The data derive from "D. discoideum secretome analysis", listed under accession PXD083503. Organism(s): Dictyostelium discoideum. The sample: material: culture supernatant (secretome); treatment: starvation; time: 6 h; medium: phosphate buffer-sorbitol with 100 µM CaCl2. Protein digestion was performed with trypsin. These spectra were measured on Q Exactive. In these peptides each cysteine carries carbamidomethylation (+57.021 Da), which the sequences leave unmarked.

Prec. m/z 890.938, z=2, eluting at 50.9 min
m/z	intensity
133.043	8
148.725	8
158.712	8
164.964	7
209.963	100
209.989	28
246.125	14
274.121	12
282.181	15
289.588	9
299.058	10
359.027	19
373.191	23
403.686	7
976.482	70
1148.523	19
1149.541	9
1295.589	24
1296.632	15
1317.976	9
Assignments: 976.482: y8, 1295.589: y11, 373.191: b3, 1148.523: y10, 133.043: imm C(cam)
Rank 1: VLCIFGDPNFSNEIR, probability 90%
Modified residues: only the fixed ones
Molecular formula: C79H121N21O24S
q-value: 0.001
Protein match: Alpha-mannosidase B (manB, Q54YF7)
Residues: 872-886